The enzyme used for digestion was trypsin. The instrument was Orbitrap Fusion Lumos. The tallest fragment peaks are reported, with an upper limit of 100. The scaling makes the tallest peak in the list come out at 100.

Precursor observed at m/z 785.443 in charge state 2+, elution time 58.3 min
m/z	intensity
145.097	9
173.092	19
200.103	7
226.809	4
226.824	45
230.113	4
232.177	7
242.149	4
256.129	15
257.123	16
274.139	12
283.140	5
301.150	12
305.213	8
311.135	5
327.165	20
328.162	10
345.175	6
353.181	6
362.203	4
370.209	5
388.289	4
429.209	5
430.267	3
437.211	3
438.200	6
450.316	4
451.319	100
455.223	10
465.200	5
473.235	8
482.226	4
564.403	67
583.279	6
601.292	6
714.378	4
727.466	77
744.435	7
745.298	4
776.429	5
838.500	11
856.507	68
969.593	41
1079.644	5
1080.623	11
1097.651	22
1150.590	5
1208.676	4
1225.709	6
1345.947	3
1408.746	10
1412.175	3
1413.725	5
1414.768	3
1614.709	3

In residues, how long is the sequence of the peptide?
Peptide length = 11 residues.

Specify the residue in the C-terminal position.
Lysine, written K.

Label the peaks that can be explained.
451.319 [y1 +K(+304.21)], 564.403 [y2 +L], 727.466 [y3 +Y], 856.507 [y4 +E], 969.593 [y5 +L], 1097.651 [y6 +Q], 1225.709 [y7 +Q], 173.092 [b2 +TA], 274.139 [b3 +T], 345.175 [b4 +A], 473.235 [b5 +Q], 601.292 [b6 +Q], 714.378 [b7 +L], 838.500 [y4-H2O], 1079.644 [y6-H2O], 1080.623 [y6-NH3], 1208.676 [y7-NH3], 256.129 [b3-H2O], 327.165 [b4-H2O], 455.223 [b5-H2O], 583.279 [b6-H2O], 145.097 [a2], 200.103 [internal AQ], 242.149 [internal QL], 257.123 [internal QQ], 283.140 [internal TAQ-H2O], 301.150 [internal TAQ], 328.162 [internal AQQ], 370.209 [internal QQL], 429.209 [internal TAQQ], 305.213 [tag ion]

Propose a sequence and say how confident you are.
TATAQQLEYLK(+304.21) (very strong, 99%)

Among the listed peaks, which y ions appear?
y1, y2, y3, y4, y5, y6 and y7.

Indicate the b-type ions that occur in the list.
b2, b3, b4, b5, b6 and b7.

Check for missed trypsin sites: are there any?
Missed cleavages: none.

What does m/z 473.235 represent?
What appears at m/z 473.235 is b5, namely the first 5 residues (TATAQ), charge 1+.